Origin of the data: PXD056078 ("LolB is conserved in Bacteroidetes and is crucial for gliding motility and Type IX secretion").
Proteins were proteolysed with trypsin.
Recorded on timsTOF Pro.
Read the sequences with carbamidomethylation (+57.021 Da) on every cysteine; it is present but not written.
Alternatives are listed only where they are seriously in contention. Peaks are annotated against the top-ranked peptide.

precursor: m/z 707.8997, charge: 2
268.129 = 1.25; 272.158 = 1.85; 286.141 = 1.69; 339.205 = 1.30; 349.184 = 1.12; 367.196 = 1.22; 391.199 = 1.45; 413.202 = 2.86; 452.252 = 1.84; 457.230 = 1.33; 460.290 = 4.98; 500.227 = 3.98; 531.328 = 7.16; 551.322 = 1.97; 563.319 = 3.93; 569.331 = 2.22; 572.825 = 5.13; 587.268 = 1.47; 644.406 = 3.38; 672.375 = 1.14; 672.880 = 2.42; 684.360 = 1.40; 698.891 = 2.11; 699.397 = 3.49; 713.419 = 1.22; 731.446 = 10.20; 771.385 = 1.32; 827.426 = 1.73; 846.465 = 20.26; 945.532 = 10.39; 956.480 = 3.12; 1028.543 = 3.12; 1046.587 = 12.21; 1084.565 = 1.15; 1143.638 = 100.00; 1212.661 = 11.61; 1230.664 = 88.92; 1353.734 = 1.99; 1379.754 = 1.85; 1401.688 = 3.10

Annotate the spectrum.
460.290 y4, 531.328 y5 +A, 644.406 y6 +I, 731.446 y7 +S, 846.465 y8 +D, 945.532 y9 +V, 1046.587 y10 +T, 1143.638 y11 +P, 1230.664 y12 +S, 672.375 y13^2 +I, 272.158 b3 +AIS, 569.331 b6 +PTV, 684.360 b7 +D, 771.385 b8 +S, 713.419 y7-18, 563.319 y11-18^2, 1212.661 y12-18, 452.252 b5-18, 551.322 b6-18, 698.891 parent-18^2, 699.397 parent-17^2, 268.129 internal-SPT-18, 286.141 internal-SPT, 413.202 internal-PTVD

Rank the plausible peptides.
AISPTVDSIAGQKK [99%]

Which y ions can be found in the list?
y4, y5, y6, y7, y8, y9, y10, y11, y12 and y13.

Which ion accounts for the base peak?
You are looking at y11 at m/z 1143.638, which corresponds to the last 11 residues (PTVDSIAGQKK), charge 1+.

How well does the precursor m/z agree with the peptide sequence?
Theoretical m/z = 707.8986, thus error = +1.5 ppm.